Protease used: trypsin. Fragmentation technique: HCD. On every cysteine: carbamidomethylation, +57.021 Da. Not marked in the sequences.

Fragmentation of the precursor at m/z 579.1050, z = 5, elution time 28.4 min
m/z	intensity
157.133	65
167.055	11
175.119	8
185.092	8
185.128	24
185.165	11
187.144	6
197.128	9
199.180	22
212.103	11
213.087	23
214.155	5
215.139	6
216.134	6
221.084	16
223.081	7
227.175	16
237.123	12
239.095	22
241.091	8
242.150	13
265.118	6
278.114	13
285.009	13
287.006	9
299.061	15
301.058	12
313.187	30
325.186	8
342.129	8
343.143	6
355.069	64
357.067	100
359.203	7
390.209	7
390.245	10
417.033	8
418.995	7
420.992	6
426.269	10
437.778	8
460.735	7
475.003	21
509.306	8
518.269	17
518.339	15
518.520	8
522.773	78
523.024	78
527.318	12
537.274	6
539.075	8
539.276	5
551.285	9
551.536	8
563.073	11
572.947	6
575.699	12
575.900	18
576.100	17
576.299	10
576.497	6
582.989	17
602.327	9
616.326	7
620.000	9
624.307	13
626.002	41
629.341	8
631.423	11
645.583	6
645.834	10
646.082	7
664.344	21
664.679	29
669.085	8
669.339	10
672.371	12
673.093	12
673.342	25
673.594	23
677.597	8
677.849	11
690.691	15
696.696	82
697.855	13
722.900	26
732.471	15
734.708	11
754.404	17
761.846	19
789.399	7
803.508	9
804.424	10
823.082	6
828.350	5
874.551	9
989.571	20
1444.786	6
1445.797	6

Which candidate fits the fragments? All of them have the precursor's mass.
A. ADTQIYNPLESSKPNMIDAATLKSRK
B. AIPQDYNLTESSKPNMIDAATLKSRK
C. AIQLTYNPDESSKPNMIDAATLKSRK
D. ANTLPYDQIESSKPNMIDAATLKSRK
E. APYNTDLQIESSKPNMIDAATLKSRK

C fits best. How many b and y ions match? 12 for A, 13 for B, 20 for C, 12 for D and 12 for E.

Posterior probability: 0.99
Labelled peaks: [(157.133, "a(2)"), (185.128, "b(2)"), (313.187, "b(3)"), (342.129, "internal PDE"), (343.143, "internal PNM"), (390.245, "y(3)"), (426.269, "b(4)"), (437.778, "y(8)++"), (509.306, "b(5)-H2O"), (518.339, "y(4)"), (527.318, "b(5)"), (575.699, "precursor-NH3^5"), (575.900, "precursor-NH3^5 M+1"), (576.100, "precursor-NH3^5 M+2"), (576.299, "precursor-NH3^5 M+3"), (582.989, "y(16)+++"), (626.002, "y(17)+++"), (631.423, "y(5)"), (664.344, "y(18)+++"), (664.679, "y(18)+++ M+1"), (672.371, "b(6)-H2O"), (696.696, "y(19)+++"), (722.900, "y(13)++"), (732.471, "y(6)"), (734.708, "y(20)+++"), (803.508, "y(7)"), (804.424, "b(7)"), (874.551, "y(8)"), (989.571, "y(9)"), (1444.786, "y(13)"), (1445.797, "y(13) M+1")]